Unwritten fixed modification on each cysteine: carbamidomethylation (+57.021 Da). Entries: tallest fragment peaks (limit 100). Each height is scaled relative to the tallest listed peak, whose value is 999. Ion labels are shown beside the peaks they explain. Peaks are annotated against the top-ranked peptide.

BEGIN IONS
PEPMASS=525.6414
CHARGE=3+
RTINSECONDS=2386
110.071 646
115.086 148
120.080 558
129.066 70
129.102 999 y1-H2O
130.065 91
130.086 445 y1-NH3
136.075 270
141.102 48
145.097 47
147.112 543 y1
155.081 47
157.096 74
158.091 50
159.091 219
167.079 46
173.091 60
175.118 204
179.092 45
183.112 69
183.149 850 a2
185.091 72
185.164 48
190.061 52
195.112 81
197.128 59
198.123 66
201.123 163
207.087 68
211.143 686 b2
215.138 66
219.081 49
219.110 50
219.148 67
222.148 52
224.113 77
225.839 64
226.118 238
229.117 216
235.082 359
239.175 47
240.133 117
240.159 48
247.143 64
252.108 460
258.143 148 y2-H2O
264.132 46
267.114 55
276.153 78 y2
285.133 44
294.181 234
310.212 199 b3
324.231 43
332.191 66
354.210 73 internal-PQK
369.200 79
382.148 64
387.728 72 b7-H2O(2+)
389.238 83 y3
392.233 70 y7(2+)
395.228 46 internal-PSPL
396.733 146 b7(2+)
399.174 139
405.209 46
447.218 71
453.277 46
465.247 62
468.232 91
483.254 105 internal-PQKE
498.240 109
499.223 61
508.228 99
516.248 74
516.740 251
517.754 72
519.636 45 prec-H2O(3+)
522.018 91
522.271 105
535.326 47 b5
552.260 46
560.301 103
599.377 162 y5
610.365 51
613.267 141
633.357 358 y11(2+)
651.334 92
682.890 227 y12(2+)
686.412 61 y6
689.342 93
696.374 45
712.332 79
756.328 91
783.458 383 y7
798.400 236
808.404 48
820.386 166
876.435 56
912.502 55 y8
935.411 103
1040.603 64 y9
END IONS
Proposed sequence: PIVPQKEPSPLLEK - very strong
Elemental formula: C73H123N17O21
Calculated mass: 1573.9079 Da
Mass error: -3.5 ppm
Cleavages seen: 10 of 13
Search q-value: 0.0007
Organism: Homo sapiens
Order not fixed by the main ion series: P1-I2, P4-Q5, P10-L11

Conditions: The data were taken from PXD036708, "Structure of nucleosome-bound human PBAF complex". Sample origin: Homo sapiens. Conditions of this sample: strain: Expi293F; material: purified recombinant PBAF complex bound to acetylated nucleosome; treatment: DSS cross-linking with ADP-BeF3. Enzyme: trypsin. Mass spectrometer Q Exactive, fragmentation HCD.